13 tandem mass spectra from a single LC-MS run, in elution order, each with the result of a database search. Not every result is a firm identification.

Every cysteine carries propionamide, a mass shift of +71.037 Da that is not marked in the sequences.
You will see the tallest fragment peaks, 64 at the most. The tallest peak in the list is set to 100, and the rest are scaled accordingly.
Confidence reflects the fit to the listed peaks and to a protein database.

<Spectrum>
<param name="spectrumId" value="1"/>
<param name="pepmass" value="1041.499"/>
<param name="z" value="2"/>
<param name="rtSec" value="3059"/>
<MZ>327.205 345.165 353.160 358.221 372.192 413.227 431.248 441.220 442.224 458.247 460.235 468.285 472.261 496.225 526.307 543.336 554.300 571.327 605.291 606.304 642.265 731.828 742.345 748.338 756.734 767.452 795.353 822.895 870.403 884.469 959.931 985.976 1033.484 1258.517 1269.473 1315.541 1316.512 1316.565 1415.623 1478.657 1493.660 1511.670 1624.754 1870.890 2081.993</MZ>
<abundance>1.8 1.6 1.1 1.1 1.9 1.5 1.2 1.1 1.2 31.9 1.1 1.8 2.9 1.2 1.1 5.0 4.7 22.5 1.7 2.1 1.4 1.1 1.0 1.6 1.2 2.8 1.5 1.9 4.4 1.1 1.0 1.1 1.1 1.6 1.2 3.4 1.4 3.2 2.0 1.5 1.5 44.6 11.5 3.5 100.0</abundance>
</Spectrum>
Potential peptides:
* NVMLLPVGSADDGAHSQNEK, 0.90
Chemical formula: C86H140N26O32S
Matched intensity: 83%
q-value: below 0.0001
Observed mass: 2080.983 Da
Labelled peaks:
  2081.99 prec
  1511.67 y15
  458.25 b4
  571.33 b5
  1624.75 y16
  554.30 b5-NH3
  870.40 y8
  1315.54 y13
  767.45 b7
  372.19 y3-H2O
  605.29 y5
  345.17 b3
  1258.52 y12
  1493.66 y15-H2O
  441.22 b4-NH3
  742.35 y6
  959.93 b19-NH3++

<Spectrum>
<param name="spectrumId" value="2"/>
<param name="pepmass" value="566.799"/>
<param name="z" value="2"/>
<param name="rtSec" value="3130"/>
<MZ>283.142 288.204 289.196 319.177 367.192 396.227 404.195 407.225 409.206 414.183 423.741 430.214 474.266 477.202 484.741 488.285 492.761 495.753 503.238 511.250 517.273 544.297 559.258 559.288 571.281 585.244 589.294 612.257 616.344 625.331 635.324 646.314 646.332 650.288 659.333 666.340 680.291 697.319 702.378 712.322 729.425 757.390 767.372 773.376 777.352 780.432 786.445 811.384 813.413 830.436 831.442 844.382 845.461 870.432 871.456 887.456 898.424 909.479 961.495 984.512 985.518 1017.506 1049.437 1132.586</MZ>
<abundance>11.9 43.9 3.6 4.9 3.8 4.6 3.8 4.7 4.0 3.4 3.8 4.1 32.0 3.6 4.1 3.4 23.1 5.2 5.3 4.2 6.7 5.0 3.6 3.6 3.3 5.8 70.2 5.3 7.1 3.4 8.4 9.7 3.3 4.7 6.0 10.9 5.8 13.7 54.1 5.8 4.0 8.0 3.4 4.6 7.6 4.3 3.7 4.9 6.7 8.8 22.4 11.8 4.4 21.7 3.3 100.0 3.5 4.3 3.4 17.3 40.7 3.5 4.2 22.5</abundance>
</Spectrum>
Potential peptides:
* LESTLDGLER, 0.90
Chemical formula: C47H81N13O19
Matched intensity: 26%
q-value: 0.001
Observed mass: 1131.583 Da
Labelled peaks:
  589.29 y5
  702.38 y6
  474.27 y4
  1132.59 prec
  544.30 b5
  571.28 y5-H2O

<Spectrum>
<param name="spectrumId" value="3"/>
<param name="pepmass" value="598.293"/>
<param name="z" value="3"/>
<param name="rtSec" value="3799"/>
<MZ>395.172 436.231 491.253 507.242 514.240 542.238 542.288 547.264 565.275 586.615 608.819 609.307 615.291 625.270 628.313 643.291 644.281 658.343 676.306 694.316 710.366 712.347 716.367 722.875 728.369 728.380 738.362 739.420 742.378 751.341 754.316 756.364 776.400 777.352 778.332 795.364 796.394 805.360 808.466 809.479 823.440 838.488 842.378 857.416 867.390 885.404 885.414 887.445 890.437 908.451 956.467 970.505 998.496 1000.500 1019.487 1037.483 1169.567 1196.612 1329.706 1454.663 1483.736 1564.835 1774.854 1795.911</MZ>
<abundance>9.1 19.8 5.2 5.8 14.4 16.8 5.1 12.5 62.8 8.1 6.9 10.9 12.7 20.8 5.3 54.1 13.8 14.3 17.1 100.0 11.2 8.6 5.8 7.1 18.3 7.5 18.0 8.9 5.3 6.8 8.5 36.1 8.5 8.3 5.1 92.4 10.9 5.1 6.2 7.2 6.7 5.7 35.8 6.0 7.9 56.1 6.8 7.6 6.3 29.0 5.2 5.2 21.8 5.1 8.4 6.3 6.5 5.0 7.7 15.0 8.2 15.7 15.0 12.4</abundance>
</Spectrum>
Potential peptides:
* GAEHFTIELTEENFR, 0.99
Chemical formula: C79H117N21O27
Matched intensity: 61%
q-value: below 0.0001
Observed mass: 1791.857 Da
Labelled peaks:
  694.32 y5
  795.36 y6
  565.28 y4
  643.29 b6
  756.36 b7
  908.45 y7
  998.50 b9
  625.27 b6-H2O
  436.23 y3
  728.37 a7
  738.36 b7-H2O
  676.31 y5-H2O
  542.24 b5
  514.24 a5
  615.29 a6
  547.26 y4-H2O
  395.17 b4
  1019.49 y8-H2O
  777.35 y6-H2O
  885.41 b8
  1037.48 y8
  890.44 y7-H2O
  857.42 a8
  491.25 int(FTIE)
  970.51 a9
  778.33 y6-NH3

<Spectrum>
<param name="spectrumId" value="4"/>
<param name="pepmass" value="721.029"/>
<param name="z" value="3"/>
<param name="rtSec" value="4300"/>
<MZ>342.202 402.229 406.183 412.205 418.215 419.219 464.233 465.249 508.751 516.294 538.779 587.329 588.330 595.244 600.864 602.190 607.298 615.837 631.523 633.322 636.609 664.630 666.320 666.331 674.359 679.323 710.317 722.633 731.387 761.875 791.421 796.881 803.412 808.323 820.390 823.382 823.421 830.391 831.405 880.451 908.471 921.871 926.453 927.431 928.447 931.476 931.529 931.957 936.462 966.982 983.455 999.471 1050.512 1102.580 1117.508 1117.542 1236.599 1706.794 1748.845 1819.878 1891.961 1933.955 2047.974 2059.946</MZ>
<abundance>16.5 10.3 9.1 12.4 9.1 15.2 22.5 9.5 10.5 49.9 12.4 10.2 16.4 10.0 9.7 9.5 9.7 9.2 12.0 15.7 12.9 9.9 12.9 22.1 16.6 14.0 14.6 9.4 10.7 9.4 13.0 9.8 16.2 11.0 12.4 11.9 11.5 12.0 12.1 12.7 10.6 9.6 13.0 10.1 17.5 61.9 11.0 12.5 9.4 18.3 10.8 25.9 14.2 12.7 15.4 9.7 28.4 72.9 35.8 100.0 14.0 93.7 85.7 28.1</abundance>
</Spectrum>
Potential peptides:
* IDLLDDSCIKNEEAEALAK, 0.90
Chemical formula: C91H153N23O35S
Matched intensity: 28%
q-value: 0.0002
Observed mass: 2160.065 Da
Labelled peaks:
  1819.88 y16
  2047.97 y18
  1706.79 y15
  999.47 b18-NH3++
  966.98 y17++
  342.20 b3
  1102.58 y10
  731.39 y7
  607.30 y16+++

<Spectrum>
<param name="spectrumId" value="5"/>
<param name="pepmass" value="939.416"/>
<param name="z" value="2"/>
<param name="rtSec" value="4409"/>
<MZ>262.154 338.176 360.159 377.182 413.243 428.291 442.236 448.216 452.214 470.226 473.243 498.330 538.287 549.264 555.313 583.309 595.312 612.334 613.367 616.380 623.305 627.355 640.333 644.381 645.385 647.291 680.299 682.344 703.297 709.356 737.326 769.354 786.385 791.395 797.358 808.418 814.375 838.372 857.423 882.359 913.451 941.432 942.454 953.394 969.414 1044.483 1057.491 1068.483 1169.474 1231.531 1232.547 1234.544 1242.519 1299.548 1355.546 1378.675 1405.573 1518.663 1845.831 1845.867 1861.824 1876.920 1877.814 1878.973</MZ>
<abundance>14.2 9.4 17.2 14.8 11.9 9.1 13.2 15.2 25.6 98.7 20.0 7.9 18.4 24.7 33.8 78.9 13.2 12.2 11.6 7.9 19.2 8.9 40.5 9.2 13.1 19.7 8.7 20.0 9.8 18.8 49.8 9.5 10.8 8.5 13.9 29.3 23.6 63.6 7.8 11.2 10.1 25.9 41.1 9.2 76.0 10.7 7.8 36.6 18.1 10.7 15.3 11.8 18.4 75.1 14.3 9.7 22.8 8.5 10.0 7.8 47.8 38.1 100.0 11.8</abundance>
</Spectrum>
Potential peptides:
* DPFLCCDPYSGDLYK, 0.90
Chemical formula: C84H120N18O27S2
Matched intensity: 21%
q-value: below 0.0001
Observed mass: 1876.817 Da
Labelled peaks:
  1877.81 prec
  942.45 y8
  1405.57 y11
  473.24 b4
  682.34 y6
  647.29 b5
  538.29 y4
  360.16 b3
  595.31 y5
  1231.53 y10
  703.30 y11++
  1518.66 y12
  1057.49 y9

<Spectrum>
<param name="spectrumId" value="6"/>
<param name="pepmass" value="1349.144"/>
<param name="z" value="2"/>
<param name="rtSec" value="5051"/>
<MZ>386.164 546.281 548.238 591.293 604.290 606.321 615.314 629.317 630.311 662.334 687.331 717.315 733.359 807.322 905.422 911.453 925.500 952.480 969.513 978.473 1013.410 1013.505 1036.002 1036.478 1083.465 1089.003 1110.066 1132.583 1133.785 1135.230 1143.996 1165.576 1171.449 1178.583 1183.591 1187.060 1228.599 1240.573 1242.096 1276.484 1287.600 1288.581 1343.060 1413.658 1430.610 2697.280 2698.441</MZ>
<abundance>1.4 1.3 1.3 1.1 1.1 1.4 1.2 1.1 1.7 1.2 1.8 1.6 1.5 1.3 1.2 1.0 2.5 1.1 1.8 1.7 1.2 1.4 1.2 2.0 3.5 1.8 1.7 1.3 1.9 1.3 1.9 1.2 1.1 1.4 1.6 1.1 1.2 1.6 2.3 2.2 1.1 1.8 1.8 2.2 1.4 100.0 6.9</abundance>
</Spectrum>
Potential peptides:
* LEGDLTGPSVDVEVPDVELECPDAK, 0.60
* CEAPAAAPEVSEEPRCPRAACQAK, 0.10
* anything else, 0.30
Observed mass: 2696.273 Da
Labelled peaks, taking the likeliest candidate:
  2697.28 prec
  1183.59 b12
  905.42 y16-H2O++
  1165.58 b12-H2O
  629.32 b6

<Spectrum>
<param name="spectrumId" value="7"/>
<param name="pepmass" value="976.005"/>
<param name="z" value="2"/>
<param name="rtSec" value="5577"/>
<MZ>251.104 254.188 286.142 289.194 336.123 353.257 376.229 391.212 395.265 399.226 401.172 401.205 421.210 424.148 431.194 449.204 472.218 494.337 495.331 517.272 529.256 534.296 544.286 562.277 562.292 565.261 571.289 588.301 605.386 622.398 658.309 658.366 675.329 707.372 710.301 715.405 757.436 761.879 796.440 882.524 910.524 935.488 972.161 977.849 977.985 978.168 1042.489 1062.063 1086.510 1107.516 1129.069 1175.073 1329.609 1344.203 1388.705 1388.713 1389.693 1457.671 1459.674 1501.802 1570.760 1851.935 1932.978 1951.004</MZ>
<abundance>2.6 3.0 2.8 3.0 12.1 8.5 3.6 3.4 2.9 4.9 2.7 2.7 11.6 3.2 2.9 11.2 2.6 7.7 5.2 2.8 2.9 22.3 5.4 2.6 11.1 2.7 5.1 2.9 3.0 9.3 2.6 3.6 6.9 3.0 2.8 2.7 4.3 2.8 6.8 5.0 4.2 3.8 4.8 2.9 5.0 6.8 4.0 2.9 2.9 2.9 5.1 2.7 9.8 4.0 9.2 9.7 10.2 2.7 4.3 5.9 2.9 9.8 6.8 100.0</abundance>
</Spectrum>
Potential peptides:
* VPALIQCLGMYDSSLAAK, 0.90
Chemical formula: C86H143N21O26S2
Matched intensity: 36%
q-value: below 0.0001
Observed mass: 1949.995 Da
Labelled peaks:
  1951.00 prec
  1329.61 y12
  1851.94 y17
  622.40 b6
  494.34 b5
  796.44 b7
  1042.49 y10
  1570.76 y14
  1457.67 y13

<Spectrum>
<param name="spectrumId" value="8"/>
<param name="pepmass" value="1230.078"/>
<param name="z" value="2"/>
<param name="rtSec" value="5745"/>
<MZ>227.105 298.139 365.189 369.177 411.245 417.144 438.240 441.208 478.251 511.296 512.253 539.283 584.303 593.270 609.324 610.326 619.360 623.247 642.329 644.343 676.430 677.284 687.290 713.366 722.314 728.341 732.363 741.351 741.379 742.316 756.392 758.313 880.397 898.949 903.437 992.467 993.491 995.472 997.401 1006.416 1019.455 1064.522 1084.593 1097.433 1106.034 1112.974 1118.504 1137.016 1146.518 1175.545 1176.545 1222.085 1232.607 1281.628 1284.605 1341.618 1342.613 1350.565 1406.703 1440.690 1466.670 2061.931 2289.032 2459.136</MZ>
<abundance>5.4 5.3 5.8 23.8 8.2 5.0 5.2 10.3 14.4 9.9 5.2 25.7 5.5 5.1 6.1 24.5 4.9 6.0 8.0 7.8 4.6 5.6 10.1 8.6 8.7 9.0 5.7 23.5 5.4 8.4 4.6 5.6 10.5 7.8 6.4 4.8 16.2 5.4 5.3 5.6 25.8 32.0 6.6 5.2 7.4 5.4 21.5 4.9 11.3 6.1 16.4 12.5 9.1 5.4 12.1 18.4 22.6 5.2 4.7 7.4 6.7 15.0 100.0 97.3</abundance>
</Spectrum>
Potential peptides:
* AVPEAAAMDYVGGYALCLDMTAR, 0.99
Chemical formula: C106H167N27O34S3
Matched intensity: 63%
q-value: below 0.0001
Observed mass: 2458.141 Da
Labelled peaks:
  2289.03 y21
  2459.14 prec
  1064.52 y9
  1019.46 b10
  539.28 b6
  610.33 b7
  369.18 int(PEAA)
  741.35 b8
  1342.61 y12 13C
  1118.50 b11
  1341.62 y12
  993.49 y8
  478.25 y4
  1284.61 y11
  880.40 y7
  713.37 a8
  1440.69 y13
  1466.67 b15
  1175.55 b12
  227.11 int(PE)
  298.14 int(PEA)
  593.27 y5

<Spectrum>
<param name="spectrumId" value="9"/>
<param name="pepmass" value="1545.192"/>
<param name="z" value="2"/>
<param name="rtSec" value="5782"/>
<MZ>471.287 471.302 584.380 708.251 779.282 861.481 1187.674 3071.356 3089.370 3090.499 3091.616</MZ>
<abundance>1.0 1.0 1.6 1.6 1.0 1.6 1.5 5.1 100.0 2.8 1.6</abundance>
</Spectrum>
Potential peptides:
* SSMDEGTAGSEAMATEEMSNLVNYIQPVK, 0.60
* anything else, 0.40
Observed mass: 3088.369 Da
Labelled peaks:
  3089.37 prec
  861.48 y7
  708.25 b7
  584.38 y5
  1187.67 y10
  471.29 y4
  779.28 b8

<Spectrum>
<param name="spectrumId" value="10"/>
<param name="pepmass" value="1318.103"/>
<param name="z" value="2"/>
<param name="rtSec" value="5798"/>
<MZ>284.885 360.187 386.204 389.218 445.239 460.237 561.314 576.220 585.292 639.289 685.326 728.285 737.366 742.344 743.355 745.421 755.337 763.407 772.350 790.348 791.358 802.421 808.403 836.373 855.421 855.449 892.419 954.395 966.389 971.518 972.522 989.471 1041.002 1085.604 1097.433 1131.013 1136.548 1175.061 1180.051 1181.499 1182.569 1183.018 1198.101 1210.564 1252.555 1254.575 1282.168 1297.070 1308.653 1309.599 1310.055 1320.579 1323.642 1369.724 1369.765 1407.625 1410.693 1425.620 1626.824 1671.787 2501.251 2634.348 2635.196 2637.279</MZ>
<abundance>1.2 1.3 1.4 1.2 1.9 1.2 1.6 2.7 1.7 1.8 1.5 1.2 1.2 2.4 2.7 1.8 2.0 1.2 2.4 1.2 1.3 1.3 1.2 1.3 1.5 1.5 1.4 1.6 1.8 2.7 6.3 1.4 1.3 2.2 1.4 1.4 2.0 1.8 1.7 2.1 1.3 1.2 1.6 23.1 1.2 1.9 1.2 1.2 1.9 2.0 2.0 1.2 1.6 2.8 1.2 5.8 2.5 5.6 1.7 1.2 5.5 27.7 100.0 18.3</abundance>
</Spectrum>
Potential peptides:
* NCCLTLCNFSIPEELEFQYR, 0.90
Chemical formula: C115H175N29O36S3
Matched intensity: 19%
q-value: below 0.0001
Observed mass: 2634.191 Da
Labelled peaks:
  1210.56 y9
  1407.63 b11-H2O
  1425.62 b11
  576.22 b4
  1410.69 y11
  742.34 y5
  772.35 b6-H2O
  1309.60 prec-NH3++
  1323.64 y10
  855.42 y6
  1252.56 y19-NH3++
  1671.79 y13
  790.35 b6

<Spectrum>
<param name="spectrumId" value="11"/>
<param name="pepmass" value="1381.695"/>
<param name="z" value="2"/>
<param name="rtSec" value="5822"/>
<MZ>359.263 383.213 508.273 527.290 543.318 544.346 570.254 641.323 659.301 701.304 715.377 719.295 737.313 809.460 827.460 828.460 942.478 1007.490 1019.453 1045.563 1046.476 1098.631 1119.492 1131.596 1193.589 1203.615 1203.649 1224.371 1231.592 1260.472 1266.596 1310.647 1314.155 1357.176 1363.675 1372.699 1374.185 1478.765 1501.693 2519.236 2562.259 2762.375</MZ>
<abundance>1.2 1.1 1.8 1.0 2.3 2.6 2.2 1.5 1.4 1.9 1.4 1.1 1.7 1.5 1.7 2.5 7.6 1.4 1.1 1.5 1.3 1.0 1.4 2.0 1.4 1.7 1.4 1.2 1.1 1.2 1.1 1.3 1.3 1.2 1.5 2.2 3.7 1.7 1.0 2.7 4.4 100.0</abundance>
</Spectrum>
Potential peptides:
* TVTLQGNLDPCALYASEEEIGQLVK, 0.90
Chemical formula: C120H196N30O42S
Matched intensity: 74%
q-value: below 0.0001
Observed mass: 2761.375 Da
Labelled peaks:
  2762.38 prec
  942.48 b9
  2562.26 y23
  544.35 y5
  543.32 b5
  1372.70 prec-H2O++
  1131.60 y10
  1478.77 y13
  827.46 b8
  809.46 b8-H2O
  359.26 y3
  1266.60 b12-H2O

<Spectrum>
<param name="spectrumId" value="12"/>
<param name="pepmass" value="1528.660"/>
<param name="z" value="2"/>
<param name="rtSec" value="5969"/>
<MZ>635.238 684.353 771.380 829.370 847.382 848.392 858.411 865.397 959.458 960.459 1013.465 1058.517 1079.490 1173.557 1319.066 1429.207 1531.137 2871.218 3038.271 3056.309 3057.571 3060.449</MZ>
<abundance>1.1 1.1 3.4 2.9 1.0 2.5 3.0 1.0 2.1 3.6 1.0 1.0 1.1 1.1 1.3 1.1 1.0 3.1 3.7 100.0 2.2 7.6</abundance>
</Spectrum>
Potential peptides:
* SVSFEDSLFEECYFEDVTSSNTFFR, 0.90
Chemical formula: C137H190N30O48S
Matched intensity: 78%
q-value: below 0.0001
Observed mass: 3055.305 Da
Labelled peaks:
  3056.31 prec
  771.38 y6
  858.41 y7
  959.46 y8
  684.35 y5
  1173.56 y10
  1058.52 y9
  847.38 b8-H2O
  865.40 b8

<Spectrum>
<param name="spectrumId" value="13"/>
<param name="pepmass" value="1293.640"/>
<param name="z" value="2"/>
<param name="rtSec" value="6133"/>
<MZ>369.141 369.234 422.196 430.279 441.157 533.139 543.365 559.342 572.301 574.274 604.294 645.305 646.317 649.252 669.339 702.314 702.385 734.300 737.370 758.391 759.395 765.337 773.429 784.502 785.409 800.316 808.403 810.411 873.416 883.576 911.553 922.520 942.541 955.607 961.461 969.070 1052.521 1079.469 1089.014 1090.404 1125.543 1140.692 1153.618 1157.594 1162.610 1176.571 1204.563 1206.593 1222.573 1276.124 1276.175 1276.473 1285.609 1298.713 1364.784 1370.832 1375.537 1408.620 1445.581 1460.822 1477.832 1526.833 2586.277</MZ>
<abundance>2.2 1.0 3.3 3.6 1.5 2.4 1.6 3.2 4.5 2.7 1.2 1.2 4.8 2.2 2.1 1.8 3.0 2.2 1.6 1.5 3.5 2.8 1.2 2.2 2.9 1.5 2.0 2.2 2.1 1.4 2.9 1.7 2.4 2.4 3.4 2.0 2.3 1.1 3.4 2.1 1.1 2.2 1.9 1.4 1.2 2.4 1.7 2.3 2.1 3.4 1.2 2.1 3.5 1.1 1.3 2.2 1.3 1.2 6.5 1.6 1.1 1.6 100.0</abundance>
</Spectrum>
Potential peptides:
* YCM[Oxidation]FNDDIQGTASVAVAGILAALR, 0.90
Chemical formula: C112H180N30O36S2
Matched intensity: 46%
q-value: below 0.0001
Observed mass: 2585.265 Da
Labelled peaks:
  2586.28 prec
  430.28 y4
  784.50 y8
  543.37 y5
  883.58 y9
  1375.54 b11

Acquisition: The analysed material came from Homo sapiens. Conditions of this sample: material: cerebral cortex; clinical group: Alzheimer disease; extract: sarkosyl-insoluble fraction. The protease used was trypsin. Instrument: timsTOF Pro.